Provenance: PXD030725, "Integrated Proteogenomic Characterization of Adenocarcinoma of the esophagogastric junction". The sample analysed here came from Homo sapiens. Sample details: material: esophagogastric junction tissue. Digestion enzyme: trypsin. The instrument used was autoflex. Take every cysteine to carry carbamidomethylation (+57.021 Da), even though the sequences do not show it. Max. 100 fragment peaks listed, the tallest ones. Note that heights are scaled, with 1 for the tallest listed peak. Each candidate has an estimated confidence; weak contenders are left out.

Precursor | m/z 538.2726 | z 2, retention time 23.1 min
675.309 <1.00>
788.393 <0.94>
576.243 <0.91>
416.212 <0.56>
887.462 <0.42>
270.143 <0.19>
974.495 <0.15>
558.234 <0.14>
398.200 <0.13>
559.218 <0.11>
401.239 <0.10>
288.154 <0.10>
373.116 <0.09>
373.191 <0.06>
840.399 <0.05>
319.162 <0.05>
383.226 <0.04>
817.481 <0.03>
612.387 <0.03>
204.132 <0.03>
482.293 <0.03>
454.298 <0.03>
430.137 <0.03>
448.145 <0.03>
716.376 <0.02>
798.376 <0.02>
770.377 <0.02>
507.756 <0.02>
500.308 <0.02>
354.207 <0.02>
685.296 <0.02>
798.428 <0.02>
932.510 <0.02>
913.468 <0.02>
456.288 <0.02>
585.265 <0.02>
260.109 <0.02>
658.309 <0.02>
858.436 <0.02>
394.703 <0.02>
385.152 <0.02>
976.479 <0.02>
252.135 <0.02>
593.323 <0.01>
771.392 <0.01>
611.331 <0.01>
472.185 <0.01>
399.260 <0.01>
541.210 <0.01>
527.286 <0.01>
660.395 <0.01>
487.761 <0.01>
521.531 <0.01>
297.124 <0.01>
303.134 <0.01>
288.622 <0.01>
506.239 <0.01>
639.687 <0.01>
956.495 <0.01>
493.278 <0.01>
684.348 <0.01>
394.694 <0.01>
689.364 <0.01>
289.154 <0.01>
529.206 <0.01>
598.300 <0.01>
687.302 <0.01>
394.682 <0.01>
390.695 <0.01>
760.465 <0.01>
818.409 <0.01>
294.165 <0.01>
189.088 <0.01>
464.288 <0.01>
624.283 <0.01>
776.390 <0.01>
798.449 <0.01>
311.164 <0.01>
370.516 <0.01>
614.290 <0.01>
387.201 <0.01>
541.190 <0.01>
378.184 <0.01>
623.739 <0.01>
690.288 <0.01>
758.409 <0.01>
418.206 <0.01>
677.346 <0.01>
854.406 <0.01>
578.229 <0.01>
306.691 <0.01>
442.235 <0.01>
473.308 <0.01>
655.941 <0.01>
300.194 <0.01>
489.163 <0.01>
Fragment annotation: 204.132 y2, 319.162 y3, 416.212 y4, 576.243 y5, 288.622 y5++, 675.309 y6, 788.393 y7, 394.703 y7++, 887.462 y8, 974.495 y9, 189.088 b2, 288.154 b3, 401.239 b4, 500.308 b5, 398.200 y4-H2O, 558.234 y5-H2O, 559.218 y5-NH3, 770.377 y7-H2O, 956.495 y9-H2O, 270.143 b3-H2O, 383.226 b4-H2O, 482.293 b5-H2O, 854.406 b8-H2O, 373.116 internal-CPD, 373.191 internal-LVC, 399.260 internal-SVLV, 430.137 internal-CPDG, 472.185 internal-VCPD
Top hit: TSVLVCPDGK
Probability correct: 0.99
Formula: C45H78N12O16S | Monoisotopic mass: 1074.5379 Da | Error: -6.8 ppm | Bonds covered: 8 of 9 | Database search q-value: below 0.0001 | Peptide ends: one end was not made by the enzyme | Residues the ladder does not order: G9-K10